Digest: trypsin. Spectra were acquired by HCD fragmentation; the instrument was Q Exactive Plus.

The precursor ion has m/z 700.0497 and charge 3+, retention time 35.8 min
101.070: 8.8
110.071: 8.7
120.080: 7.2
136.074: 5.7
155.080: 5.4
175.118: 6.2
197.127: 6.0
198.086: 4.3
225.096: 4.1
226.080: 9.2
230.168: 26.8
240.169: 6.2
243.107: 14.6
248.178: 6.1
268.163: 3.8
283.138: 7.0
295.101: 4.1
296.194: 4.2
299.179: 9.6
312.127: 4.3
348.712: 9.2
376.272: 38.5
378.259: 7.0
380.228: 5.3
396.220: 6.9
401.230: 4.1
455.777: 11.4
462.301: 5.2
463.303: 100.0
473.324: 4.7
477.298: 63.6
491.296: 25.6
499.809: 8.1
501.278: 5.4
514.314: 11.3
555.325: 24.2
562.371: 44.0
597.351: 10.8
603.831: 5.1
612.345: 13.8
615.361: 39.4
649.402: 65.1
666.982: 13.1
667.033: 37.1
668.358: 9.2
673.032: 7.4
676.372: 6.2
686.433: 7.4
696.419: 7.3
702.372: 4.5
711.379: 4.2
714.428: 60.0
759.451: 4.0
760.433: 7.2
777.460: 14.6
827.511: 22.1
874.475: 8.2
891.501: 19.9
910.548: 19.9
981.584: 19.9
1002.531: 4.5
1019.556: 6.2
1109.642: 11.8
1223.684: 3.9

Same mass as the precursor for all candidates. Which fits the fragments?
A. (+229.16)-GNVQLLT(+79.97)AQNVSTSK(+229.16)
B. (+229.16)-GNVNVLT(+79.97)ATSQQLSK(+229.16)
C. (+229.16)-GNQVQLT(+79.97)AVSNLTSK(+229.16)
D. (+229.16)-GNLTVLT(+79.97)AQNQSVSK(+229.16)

Answer D: (+229.16)-GNLTVLT(+79.97)AQNQSVSK(+229.16).

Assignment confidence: near certain, 99%
Identified fragments: imm Q at 101.070; tag ion at 230.168; int. QN at 243.107; int. LT(+79.97) at 295.101; y1 at 376.272; y5-H2O++ at 380.228; b2 at 401.230; y2 at 463.303; y7-H2O++ at 501.278; b3 at 514.314; y3 at 562.371; b4-H2O at 597.351; b4 at 615.361; y4 at 649.402; a5 at 686.433; b5-H2O at 696.419; b5 at 714.428; y5-H2O at 759.451; y5-NH3 at 760.433; y5 at 777.460; b6 at 827.511; y6-NH3 at 874.475; y6 at 891.501; b7-H3PO4 at 910.548; b8-H3PO4 at 981.584; y7-NH3 at 1002.531; y7 at 1019.556; b9-H3PO4 at 1109.642; b10-H3PO4 at 1223.684